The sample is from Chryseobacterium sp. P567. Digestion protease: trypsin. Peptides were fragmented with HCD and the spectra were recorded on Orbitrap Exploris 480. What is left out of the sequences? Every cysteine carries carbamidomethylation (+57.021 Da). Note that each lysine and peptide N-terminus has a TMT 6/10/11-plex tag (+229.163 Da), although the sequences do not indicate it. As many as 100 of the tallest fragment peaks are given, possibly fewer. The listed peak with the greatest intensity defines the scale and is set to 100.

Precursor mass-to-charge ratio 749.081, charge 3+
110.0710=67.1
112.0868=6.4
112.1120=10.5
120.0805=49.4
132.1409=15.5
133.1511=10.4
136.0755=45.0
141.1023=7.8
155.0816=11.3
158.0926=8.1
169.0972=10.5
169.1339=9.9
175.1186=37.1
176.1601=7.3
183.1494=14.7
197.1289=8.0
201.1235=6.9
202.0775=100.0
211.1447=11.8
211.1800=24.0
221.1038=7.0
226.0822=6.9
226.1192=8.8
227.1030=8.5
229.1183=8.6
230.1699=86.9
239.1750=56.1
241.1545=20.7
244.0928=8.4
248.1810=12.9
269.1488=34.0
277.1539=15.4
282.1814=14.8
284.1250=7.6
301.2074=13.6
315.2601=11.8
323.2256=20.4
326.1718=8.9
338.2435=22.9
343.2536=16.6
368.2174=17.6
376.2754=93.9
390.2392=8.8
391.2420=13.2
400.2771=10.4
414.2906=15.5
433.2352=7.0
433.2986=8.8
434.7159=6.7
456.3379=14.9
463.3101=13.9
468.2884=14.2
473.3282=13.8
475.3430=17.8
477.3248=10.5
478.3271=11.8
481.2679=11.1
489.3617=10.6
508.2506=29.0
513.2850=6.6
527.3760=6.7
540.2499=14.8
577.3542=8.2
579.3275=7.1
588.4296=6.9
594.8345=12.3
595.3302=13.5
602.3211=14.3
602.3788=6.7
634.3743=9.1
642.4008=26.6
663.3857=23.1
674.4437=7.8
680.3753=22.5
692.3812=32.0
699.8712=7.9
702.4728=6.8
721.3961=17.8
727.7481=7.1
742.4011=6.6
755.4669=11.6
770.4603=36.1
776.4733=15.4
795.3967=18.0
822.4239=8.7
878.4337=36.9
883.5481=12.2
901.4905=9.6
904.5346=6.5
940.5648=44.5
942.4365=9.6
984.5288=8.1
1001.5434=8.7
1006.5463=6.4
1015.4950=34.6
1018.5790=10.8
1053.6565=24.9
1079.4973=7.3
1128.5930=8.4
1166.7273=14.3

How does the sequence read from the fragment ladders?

A precursor at m/z 749.081 with charge 3+ means a neutral mass of 2244.221 Da.

y ladder, read from the C-terminal end, beginning with water plus a proton (19.018):
y1 175.1186: +156.1008 = R
y 579.3275: +404.2089 = unidentified residues
y 680.3753: +101.0478 = T
y 795.3967: +115.0214 = D
y 942.4365: +147.0398 = M(+15.99)
y 1079.4973: +137.0608 = H
From: last y ion; to: whole peptide (MH+); difference: 1165.73 = unidentified residues

From the N-terminus, the b series, with one proton (1.007) as its origin:
b1 343.2536: +342.2463 = L/I with the terminal +229.16
b2 456.3379: +113.0843 = L/I
b3 527.3760: +71.0381 = A
b4 642.4008: +115.0248 = D
b5 770.4603: +128.0595 = Q
b6 883.5481: +113.0878 = L/I
b7 940.5648: +57.0167 = G
b8 1053.6565: +113.0917 = L/I
b9 1166.7273: +113.0708 = L/I

These steps get as far as LLADQLGLLHM[Oxidation]DT[404.2089 Da]R, leaving the gaps open. L = Leu or Ile.

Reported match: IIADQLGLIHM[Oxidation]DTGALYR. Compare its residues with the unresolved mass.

GALY weighs 404.206, for the gap of 404.2089.
The peptide's calculated mass is 2244.214 Da.

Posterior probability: 99%
Matched peaks: {"110.0710": "immonium H", "112.0868": "immonium R-NH3", "136.0755": "immonium Y", "158.0926": "y1-NH3", "175.1186": "y1", "230.1699": "cleaved tag", "315.2601": "a1", "343.2536": "b1", "456.3379": "b2", "508.2506": "y9-CH4SO++", "527.3760": "b3", "540.2499": "y9++", "579.3275": "y5", "642.4008": "b4", "680.3753": "y6", "727.7481": "p-CH4SO+++", "770.4603": "b5", "795.3967": "y7", "878.4337": "y8-CH4SO", "883.5481": "b6", "940.5648": "b7", "942.4365": "y8", "1015.4950": "y9-CH4SO", "1053.6565": "b8", "1079.4973": "y9", "1166.7273": "b9"}